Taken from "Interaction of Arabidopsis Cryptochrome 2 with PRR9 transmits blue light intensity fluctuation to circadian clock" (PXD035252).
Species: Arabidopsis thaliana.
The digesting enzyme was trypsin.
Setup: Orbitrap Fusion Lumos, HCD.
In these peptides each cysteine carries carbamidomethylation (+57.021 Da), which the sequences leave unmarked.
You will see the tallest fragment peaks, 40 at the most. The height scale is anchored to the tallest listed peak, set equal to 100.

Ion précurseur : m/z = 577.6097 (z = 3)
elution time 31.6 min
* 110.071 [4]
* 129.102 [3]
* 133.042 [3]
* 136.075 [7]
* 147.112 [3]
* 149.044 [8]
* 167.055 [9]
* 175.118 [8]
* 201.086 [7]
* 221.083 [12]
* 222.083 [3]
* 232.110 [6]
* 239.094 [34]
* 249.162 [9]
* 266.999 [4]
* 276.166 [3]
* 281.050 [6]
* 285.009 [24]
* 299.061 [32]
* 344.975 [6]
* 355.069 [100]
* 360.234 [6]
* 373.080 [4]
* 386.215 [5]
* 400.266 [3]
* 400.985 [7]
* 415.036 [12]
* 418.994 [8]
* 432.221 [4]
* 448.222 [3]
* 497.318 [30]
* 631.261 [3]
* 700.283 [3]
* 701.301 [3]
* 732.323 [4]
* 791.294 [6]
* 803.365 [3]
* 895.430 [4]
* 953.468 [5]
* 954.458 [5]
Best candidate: HFVSCCLQSDPPKR, probable
Modifications: only the fixed ones | Formula: C73H115N23O22S2 | Calculated monoisotopic mass: 1729.8028 Da | Error: +2.6 ppm | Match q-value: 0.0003 | Species: Arabidopsis thaliana | Precursor neutral mass: 1729.807 Da
Peaks accounted for:
* 110.071 [4] <immonium H>
* 129.102 [3] <?>
* 133.042 [3] <immonium C(cam)>
* 136.075 [7] <?>
* 147.112 [3] <?>
* 149.044 [8] <?>
* 167.055 [9] <?>
* 175.118 [8] <y1+>
* 201.086 [7] <?>
* 221.083 [12] <?>
* 222.083 [3] <?>
* 232.110 [6] <?>
* 239.094 [34] <?>
* 249.162 [9] <y4++>
* 266.999 [4] <?>
* 276.166 [3] <?>
* 281.050 [6] <?>
* 285.009 [24] <?>
* 299.061 [32] <?>
* 344.975 [6] <?>
* 355.069 [100] <?>
* 360.234 [6] <?>
* 373.080 [4] <?>
* 386.215 [5] <?>
* 400.266 [3] <y3+>
* 400.985 [7] <?>
* 415.036 [12] <?>
* 418.994 [8] <?>
* 432.221 [4] <?>
* 448.222 [3] <?>
* 497.318 [30] <y4+>
* 631.261 [3] <b5+>
* 700.283 [3] <?>
* 701.301 [3] <?>
* 732.323 [4] <?>
* 791.294 [6] <b6+>
* 803.365 [3] <?>
* 895.430 [4] <?>
* 953.468 [5] <?>
* 954.458 [5] <?>